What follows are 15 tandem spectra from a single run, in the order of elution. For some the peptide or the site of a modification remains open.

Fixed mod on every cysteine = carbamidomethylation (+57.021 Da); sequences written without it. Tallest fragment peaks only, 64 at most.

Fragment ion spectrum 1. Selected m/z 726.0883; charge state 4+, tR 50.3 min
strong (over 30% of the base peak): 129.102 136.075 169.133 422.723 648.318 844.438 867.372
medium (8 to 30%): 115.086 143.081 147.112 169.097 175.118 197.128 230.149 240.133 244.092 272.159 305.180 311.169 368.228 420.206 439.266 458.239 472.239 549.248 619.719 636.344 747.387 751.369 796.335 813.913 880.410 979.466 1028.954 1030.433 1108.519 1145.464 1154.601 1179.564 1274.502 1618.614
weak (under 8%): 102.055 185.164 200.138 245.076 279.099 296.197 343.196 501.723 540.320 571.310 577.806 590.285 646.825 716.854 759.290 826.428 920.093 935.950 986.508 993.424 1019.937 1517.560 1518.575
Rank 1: AALGCHDAAYDENETKPAAAPVVEN[+0.9840]GTK picked at isotope +1 (90%)
Ion assignments: {"y8++": 422.723, "y6+": 648.318, "y8+": 844.438, "y1-H2O+": 129.102, "b9+": 867.372, "internal PV-CO": 169.133, "Y immonium": 136.075, "y12+": 1154.601, "y7+": 747.387, "internal PV": 197.128, "y5+": 549.248, "internal PAAA": 311.169, "y3+": 305.180, "y4+": 420.206, "a2+": 115.086, "internal PAA": 240.133, "b8+": 796.335, "b11+": 1145.464, "b10+": 1030.433, "b20++": 1028.954, "b2+": 143.081, "y1+": 147.112, "internal KPAA": 368.228, "y2-H2O+": 230.149, "b15+": 1618.614, "internal PA": 169.097, "y16++": 813.913, "b12+": 1274.502, "internal EN": 244.092, "y9++": 458.239, "y18++": 935.950, "y26+++": 920.093, "y12++": 577.806, "b19++": 993.424, "b20-H2O++": 1019.937, "y8-H2O+": 826.428, "E immonium": 102.055, "y10+": 986.508, "b14++": 759.290, "internal DE": 245.076, "internal PVV": 296.197}

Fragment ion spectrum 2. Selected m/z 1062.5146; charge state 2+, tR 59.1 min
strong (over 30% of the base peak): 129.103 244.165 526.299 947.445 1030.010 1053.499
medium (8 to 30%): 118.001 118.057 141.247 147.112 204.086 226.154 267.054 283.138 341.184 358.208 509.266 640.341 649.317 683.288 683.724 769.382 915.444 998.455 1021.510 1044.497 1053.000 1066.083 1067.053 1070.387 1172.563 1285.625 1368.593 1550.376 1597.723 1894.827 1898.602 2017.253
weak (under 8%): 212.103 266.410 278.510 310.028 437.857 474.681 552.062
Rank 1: KTPNSYM[+15.9949]LQQFENPANPK picked at isotope +1 (99%)
Protein match: Cysteine synthase (AXG93_4510s1100, A0A176WGR1)
Ion assignments: {"y2+": 244.165, "parent-CH4SO++": 1030.010, "y16++": 947.445, "y5+": 526.299, "parent-NH3++": 1053.499, "y1-H2O+": 129.103, "y16-CH4SO++": 915.444, "parent-H2O++": 1053.000, "y3+": 358.208, "y6+": 640.341, "y9+": 1044.497, "b13+": 1597.723, "y3-NH3+": 341.184, "y5-NH3+": 509.266, "y1+": 147.112, "y10+": 1172.563, "y2-H2O+": 226.154, "internal NPA": 283.138, "y7+": 769.382, "internal PN": 212.103}

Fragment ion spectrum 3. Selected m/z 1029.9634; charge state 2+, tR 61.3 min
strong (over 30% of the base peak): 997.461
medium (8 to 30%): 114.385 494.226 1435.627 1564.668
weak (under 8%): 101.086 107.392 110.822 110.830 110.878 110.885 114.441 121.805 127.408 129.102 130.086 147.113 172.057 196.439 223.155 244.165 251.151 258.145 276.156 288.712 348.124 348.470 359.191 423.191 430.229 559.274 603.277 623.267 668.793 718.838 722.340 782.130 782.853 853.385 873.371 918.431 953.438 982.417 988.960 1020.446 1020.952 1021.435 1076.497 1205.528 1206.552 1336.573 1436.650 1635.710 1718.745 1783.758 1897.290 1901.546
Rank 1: LAEQAERYDEMVEAM[+15.9949]EK picked at isotope +1 (99%)
Protein match: 14-3-3 domain-containing protein (AXG93_1130s1190, A0A176VJA6)
Ion assignments: {"parent-CH4SO++": 997.461, "b12+": 1435.627, "y4+": 494.226, "b13+": 1564.668, "parent-NH3++": 1020.952, "b14+": 1635.710, "y3+": 423.191, "b9+": 1076.497, "y2+": 276.156, "y4-CH4SO+": 430.229, "y8+": 982.417, "y5+": 623.267, "y1+": 147.113, "b11+": 1336.573, "parent-H2O++": 1020.446, "y1-H2O+": 129.102, "b11++": 668.793, "b10++": 603.277, "y2-H2O+": 258.145, "y7+": 853.385, "y3-CH4SO+": 359.191, "b10+": 1205.528, "b13++": 782.853, "internal EAM[+15.9949]": 348.124, "y1-NH3+": 130.086, "y6+": 722.340}

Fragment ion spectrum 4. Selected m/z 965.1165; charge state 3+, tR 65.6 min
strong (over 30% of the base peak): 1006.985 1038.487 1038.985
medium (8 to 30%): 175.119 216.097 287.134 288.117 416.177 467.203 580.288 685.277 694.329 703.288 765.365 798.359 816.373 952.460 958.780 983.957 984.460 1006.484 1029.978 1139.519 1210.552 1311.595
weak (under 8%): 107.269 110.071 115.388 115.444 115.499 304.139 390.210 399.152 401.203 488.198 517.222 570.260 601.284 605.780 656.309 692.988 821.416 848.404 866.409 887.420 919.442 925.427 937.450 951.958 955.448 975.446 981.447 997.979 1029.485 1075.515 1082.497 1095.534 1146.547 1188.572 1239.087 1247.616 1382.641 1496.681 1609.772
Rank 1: no reliable match

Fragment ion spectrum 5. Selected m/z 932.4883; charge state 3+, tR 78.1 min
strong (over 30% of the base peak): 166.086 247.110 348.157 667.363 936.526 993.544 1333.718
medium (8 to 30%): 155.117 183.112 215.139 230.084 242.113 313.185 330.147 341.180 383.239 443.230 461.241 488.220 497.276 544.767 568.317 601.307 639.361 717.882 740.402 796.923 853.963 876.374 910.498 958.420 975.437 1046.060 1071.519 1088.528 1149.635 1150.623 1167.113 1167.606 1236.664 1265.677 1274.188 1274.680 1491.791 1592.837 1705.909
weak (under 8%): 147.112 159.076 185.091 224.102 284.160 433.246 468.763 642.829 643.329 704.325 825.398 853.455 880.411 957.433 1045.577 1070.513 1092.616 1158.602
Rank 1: VM[+15.9949]TLNEGDVILTGTPSGVGPVTAGQHVK picked at isotope +2 (99%)
Ion assignments: {"y14+": 1333.718, "y14++": 667.363, "y10+": 993.544, "b2+": 247.110, "b3+": 348.157, "y9+": 936.526, "y7+": 740.402, "y10++": 497.276, "y16+": 1491.791, "b3-H2O+": 330.147, "b10+": 1088.528, "b9+": 975.437, "y5+": 568.317, "y12+": 1149.635, "y17+": 1592.837, "y24++ M+1": 1167.606, "y13+": 1236.664, "internal PSG": 242.113, "y6+": 639.361, "b8+": 876.374, "internal PSGV": 341.180, "b4-H2O+": 443.230, "b9-NH3+": 958.420, "y3+": 383.239, "y18+": 1705.909, "y18++ M+1": 853.963, "y17++": 796.923, "b10-H2O+ M+1": 1071.519, "y15++": 717.882, "y24++": 1167.113, "internal TL": 215.139, "b4+": 461.241, "b2-CH4SO+": 183.112, "b9-H2O+": 957.433, "y1+": 147.112, "internal PSG-H2O": 224.102, "y9++": 468.763, "y18++": 853.455, "b10-H2O+": 1070.513, "internal PS": 185.091, "y24-NH3++": 1158.602, "internal TG": 159.076, "b6+": 704.325, "a4+": 433.246, "y11+": 1092.616, "b3-CH4SO+": 284.160}

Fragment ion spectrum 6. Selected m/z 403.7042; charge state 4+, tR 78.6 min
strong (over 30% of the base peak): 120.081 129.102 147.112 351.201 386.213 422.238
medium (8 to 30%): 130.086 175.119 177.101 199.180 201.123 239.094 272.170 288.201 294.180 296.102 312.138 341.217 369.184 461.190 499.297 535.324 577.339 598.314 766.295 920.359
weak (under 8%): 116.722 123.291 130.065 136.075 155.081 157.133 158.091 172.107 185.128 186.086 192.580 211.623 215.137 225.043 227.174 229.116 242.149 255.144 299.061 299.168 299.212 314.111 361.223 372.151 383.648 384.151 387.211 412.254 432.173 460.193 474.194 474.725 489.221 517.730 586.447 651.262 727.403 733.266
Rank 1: IKNEIDPTLIAGFK and an iron(III) ion in place of three protons (+52.911 Da), position not fixed by the fragments (90%)
Ion assignments: {"y4+": 422.238, "F immonium": 120.081, "y1-H2O+": 129.102, "y1+": 147.112, "y3+": 351.201, "y1-NH3+": 130.086, "y5+": 535.324, "y2+": 294.180, "internal ID-CO": 201.123, "b6+": 766.295, "internal LI-CO": 199.180, "internal IA-CO": 157.133, "b8-NH3++": 474.194, "b6++": 383.648, "internal LI": 227.174, "y4++": 211.623, "internal ID": 229.116, "internal IAG": 242.149, "internal IA": 185.128, "b5+": 651.262, "internal TL": 215.137, "b7++": 432.173}

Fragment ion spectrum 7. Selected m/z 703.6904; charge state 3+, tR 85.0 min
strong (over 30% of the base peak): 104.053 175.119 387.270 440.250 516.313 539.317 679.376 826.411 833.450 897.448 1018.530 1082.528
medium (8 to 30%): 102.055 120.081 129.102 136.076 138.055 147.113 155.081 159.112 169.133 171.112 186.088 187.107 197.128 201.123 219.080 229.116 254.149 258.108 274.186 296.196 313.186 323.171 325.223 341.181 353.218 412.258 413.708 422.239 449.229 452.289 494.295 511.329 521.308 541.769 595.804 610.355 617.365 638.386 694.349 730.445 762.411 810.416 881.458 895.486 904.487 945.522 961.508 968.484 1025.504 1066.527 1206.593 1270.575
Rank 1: VSGPVVVAEGMGGAAM[+15.9949]YELVR picked at isotope +1 (99%)
Ion assignments: {"y5+": 679.376, "b6+": 539.317, "y10+": 1082.528, "y7+": 897.448, "y6+": 826.411, "y1+": 175.119, "M immonium": 104.053, "b5+": 440.250, "y4+": 516.313, "y10-CH4SO+": 1018.530, "y3+": 387.270, "y7-CH4SO+": 833.450, "y9+": 1025.504, "b5-H2O+": 422.239, "b7+": 638.386, "b4+": 341.181, "b10+": 895.486, "y6-CH4SO+": 762.411, "b6-H2O+": 521.308, "y2+": 274.186, "b2+": 187.107, "Y immonium": 136.076, "E immonium": 102.055, "y7++": 449.229, "internal AEG": 258.108, "y8+": 968.484, "internal GPV": 254.149, "a4+": 313.186, "internal PV-CO": 169.133, "internal GP": 155.081, "y9-CH4SO+": 961.508, "a2+": 159.112, "y6++": 413.708, "b4-H2O+": 323.171, "internal VA": 171.112, "y10++": 541.769, "internal AM[+15.9949]": 219.080, "y12-CH4SO+": 1206.593, "internal PVV": 296.196, "internal PV": 197.128, "internal GPVV": 353.218, "y8-CH4SO+": 904.487, "internal GGA": 186.088}

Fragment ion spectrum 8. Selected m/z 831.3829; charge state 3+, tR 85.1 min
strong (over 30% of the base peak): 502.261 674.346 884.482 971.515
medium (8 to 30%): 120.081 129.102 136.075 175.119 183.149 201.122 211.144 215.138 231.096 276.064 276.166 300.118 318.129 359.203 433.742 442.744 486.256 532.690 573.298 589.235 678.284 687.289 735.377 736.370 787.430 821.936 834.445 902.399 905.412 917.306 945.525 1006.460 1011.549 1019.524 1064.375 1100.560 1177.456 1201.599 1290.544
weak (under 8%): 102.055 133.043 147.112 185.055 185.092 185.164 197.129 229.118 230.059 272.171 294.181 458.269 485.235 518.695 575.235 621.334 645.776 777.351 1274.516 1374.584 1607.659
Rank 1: CDPEDHYFLLTESPLTAPETR picked at isotope +1 (90%)
Ion assignments: {"y8+": 884.482, "y6+": 674.346, "y4+": 502.261, "y9+": 971.515, "y5+": 573.298, "y8++": 442.744, "b9+": 1177.456, "F immonium": 120.081, "b8+": 1064.375, "y7+": 787.430, "y2+": 276.166, "b10+": 1290.544, "y10+": 1100.560, "y1+": 175.119, "b2+": 276.064, "y11+": 1201.599, "internal PL-CO": 183.149, "Y immonium": 136.075, "internal PL": 211.144, "internal TE": 231.096, "b9++": 589.235, "y9++": 486.256, "internal TES": 318.129, "b11-H2O++": 687.289, "internal LT": 215.138, "b8++": 532.690, "b7+": 917.306, "y8-H2O++": 433.742, "internal TES-H2O": 300.118, "internal LT-H2O": 197.129, "b10++": 645.776, "E immonium": 102.055, "b13+": 1607.659, "y4-NH3+": 485.235, "a1+": 133.043, "internal SP": 185.092}

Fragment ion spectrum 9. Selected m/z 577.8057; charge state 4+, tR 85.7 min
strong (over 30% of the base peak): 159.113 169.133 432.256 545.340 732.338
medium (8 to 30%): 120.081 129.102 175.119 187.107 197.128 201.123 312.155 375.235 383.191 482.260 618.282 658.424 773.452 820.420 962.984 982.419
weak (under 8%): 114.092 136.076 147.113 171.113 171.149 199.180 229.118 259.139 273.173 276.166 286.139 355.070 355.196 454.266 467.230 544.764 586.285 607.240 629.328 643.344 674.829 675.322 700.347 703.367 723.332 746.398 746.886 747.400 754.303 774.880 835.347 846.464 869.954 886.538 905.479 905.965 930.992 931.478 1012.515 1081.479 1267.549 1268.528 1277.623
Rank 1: SVPVDAVFSKDEM[+15.9949]IDIIGVTR picked at isotope +1 (99%)
Protein match: Ribosomal protein L3 (AXG93_461s1200, A0A176VDP4)
Ion assignments: {"y4+": 432.256, "a2+": 159.113, "y5+": 545.340, "internal VP-CO": 169.133, "internal PVDA": 383.191, "b2+": 187.107, "internal PVD": 312.155, "y6+": 658.424, "internal VP": 197.128, "internal PVDAV": 482.260, "F immonium": 120.081, "y7+": 773.452, "y17++": 962.984, "y14++": 820.420, "y1+": 175.119, "internal VT": 201.123, "y3+": 375.235, "internal VDA": 286.139, "y5++": 273.173, "y2-NH3+": 259.139, "internal PVDAVF": 629.328, "internal ID": 229.118, "y2+": 276.166, "y17-CH4SO++": 930.992, "y13++": 746.886, "y16++": 905.479, "y8+": 886.538, "y15++": 869.954, "y18++": 1012.515, "y12++": 703.367, "internal AV": 171.113}

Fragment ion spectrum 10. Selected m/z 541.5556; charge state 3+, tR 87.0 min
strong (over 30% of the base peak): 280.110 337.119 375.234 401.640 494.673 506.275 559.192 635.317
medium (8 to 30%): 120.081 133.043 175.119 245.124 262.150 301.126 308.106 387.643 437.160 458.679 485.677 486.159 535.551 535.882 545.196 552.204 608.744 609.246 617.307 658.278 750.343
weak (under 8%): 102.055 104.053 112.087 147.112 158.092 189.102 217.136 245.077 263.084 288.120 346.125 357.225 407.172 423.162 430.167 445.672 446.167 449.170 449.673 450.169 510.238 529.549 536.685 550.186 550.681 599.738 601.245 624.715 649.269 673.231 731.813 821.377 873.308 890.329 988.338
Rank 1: CFVLDEADEMLSR, carrying a calcium ion in place of two protons (+37.947 Da) at an undetermined site (90%)
Protein match: RNA helicase (AXG93_3661s1020, A0A176VKJ8)
Ion assignments: {"y4+": 506.275, "y3+": 375.234, "y5+": 635.317, "a2+": 280.110, "parent-NH3+++": 535.882, "y2+": 262.150, "y1+": 175.119, "parent-H2O+++": 535.551, "y11++": 658.278, "y6+": 750.343, "y5-H2O+": 617.307, "a1+": 133.043, "b2+": 308.106, "y9++": 552.204, "F immonium": 120.081, "y10++ M+1": 609.246, "y2-NH3+": 245.124, "y10++": 608.744, "b5+": 673.231, "M immonium": 104.053, "y12++": 731.813, "b8+": 988.338, "b3+": 407.172, "y7+": 821.377, "E immonium": 102.055, "y11-H2O++": 649.269, "internal DE": 245.077, "y1-NH3+": 158.092, "b7+": 873.308, "R-NH3 immonium": 112.087, "y3-H2O+": 357.225, "y10-H2O++": 599.738}

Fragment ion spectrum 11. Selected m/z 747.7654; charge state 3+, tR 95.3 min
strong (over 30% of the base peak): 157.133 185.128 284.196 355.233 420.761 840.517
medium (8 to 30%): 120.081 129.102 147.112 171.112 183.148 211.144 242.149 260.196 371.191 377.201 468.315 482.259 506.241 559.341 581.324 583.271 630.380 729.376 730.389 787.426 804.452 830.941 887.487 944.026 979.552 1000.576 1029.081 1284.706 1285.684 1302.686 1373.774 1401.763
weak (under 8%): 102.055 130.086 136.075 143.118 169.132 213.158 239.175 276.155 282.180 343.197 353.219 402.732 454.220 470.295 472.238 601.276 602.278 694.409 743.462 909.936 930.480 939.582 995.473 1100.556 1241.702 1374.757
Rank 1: unknown

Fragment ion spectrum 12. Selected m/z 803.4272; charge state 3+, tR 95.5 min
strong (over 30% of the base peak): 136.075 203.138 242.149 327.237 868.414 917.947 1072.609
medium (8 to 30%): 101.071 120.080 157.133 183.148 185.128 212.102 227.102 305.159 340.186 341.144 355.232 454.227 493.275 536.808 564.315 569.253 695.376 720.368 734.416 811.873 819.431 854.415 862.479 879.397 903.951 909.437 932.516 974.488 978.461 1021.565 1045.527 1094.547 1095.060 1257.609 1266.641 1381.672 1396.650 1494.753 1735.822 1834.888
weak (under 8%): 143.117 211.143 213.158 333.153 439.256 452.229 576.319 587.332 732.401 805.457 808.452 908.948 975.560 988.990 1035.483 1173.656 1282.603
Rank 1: AGGFFGGN[+0.9840]GIVGAQTPLGAGLAFAQK picked at isotope +1 (90%)
Protein match: Pyruvate dehydrogenase E1 component subunit alpha (AXG93_2556s1140, A0A176VEE8)
Ion assignments: {"y11+": 1072.609, "y9+": 862.479, "y11++": 536.808, "F immonium": 120.080, "a4+": 305.159, "y7+": 734.416, "b10+": 879.397, "a2+": 101.071, "y4+": 493.275, "b11+": 978.461, "y5+": 564.315, "y10+": 975.560, "y12++": 587.332, "b4+": 333.153, "b12+": 1035.483, "y12+": 1173.656, "y8+": 805.457}

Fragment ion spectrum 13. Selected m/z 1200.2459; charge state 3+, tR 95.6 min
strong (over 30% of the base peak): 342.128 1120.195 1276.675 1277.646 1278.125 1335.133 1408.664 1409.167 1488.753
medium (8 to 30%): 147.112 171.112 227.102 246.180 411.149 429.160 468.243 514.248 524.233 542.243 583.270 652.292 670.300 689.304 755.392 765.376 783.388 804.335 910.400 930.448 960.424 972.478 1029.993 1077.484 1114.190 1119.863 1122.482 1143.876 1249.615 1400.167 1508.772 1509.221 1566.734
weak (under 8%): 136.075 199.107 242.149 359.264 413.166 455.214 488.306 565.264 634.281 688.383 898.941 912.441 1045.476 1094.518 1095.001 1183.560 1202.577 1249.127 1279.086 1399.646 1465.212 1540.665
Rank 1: LGAPEDSIFN[+0.9840]GVPLEDFGGGHPDPNLTYAEELVK (80%)
Ion assignments: {"y26++ M+1": 1409.167, "internal PED": 342.128, "y31+++ M+1": 1120.195, "y26++": 1408.664, "y25++": 1335.133, "y11+": 1276.675, "y13+": 1488.753, "internal PE": 227.102, "internal PEDS": 429.160, "y31+++": 1119.863, "b8-H2O+": 765.376, "y18++": 972.478, "b8+": 783.388, "internal PEDSI": 542.243, "b6+": 583.270, "b2+": 171.112, "y26-NH3++": 1400.167, "b7+": 670.300, "y1+": 147.112, "y2+": 246.180, "b7-H2O+": 652.292, "a8+": 755.392, "b9+": 930.448, "b5+": 468.243, "y19++": 1029.993, "y23++": 1249.127, "y3+": 359.264, "b10+": 1045.476, "y6+": 688.383, "internal PE-CO": 199.107, "internal APED": 413.166, "y27++": 1465.212, "y4+": 488.306, "b3+": 242.149, "b9-H2O+": 912.441, "Y immonium": 136.075, "internal PLED": 455.214, "b6-H2O+": 565.264, "y20++": 1094.518, "b12-H2O+": 1183.560, "y17++": 898.941}

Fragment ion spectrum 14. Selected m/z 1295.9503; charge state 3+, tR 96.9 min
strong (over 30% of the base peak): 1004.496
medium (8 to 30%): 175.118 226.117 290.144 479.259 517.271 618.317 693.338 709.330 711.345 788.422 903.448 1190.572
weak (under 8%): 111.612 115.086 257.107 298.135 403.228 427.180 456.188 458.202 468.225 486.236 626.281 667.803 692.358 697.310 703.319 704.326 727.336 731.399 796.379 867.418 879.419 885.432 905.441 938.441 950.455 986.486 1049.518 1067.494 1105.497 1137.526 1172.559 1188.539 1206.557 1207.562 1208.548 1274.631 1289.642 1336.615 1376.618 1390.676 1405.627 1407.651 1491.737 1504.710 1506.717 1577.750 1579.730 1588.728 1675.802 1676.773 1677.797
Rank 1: M[+15.9949]T[-18.0106]PQPGVPAEEAGAAVAAESSTGTWTTVWTDGLTNLDR (40%) / M[+15.9949]TPQPGVPAEE[-18.0106]AGAAVAAESSTGTWTTVWTDGLTNLDR (20%) / M[+15.9949]TPQPGVPAE[-18.0106]EAGAAVAAESSTGTWTTVWTDGLTNLDR (20%)
Positional isomers that this scan does not fully resolve.
Ion assignments for the leading candidate: {"y9+": 1004.496, "y7+": 788.422, "internal PQ": 226.117, "y5+": 618.317, "y8+": 903.448, "b7+": 709.330, "y1+": 175.118, "y4+": 517.271, "y10+": 1190.572, "internal PQPGV": 479.259, "y2+": 290.144, "y3+": 403.228, "y9-H2O+": 986.486, "y6+": 731.399, "b4+": 456.188, "y13+": 1491.737, "y10-H2O+": 1172.559, "b12-H2O+": 1188.539, "y11+": 1289.642, "internal PAEE": 427.180, "b16+": 1504.710, "y8-H2O+": 885.432, "b15+": 1405.627, "internal PAE": 298.135}

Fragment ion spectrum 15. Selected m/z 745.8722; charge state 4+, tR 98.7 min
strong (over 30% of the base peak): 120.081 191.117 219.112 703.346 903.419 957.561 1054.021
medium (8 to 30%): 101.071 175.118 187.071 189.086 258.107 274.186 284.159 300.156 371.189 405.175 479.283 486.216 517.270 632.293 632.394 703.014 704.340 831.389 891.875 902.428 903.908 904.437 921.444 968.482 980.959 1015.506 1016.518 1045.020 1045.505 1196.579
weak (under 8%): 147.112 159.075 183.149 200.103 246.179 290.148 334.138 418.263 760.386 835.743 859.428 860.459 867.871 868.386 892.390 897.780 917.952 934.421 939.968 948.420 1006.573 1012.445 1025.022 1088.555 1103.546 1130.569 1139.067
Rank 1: AFADALDAVPMALAENSGLQPIDTLTAVK with a calcium ion in place of two protons (+37.947 Da); the site is not settled (40%)
Ion assignments: {"a2+": 191.117, "F immonium": 120.081, "y20++": 1054.021, "b2+": 219.112, "y9+": 957.561, "y23++": 1196.579, "internal DAL": 300.156, "y20-NH3++": 1045.505, "internal AD": 187.071, "internal ADA": 258.107, "y20-H2O++": 1045.020, "y9++": 479.283, "Q immonium": 101.071, "y6+": 632.394, "b4+": 405.175, "internal ADAL": 371.189, "y1+": 147.112, "internal AD-CO": 159.075, "y18++": 939.968, "b3+": 290.148, "y22-NH3++": 1130.569, "y21++": 1103.546, "y4+": 418.263, "y22++": 1139.067, "internal FAD": 334.138, "y2+": 246.179}

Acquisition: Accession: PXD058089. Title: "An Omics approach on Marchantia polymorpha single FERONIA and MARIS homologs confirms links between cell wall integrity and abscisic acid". Species: Marchantia polymorpha. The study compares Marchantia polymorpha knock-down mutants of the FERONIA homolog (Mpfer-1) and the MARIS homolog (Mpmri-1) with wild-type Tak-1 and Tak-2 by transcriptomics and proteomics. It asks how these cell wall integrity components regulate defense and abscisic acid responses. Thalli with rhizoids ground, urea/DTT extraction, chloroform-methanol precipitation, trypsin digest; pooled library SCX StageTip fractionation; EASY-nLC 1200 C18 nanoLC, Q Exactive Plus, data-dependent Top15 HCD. The sample: run type: fraction series; material: thallus with rhizoids; pooled conditions: Tak-1, Tak-2, Mpfer-1, Mpmri-1; extract: strong cation exchange fractionation; fraction: SCX fraction 7. Proteolysis: trypsin. The peptide ions were fragmented by HCD; the mass spectrometer was Q Exactive Plus.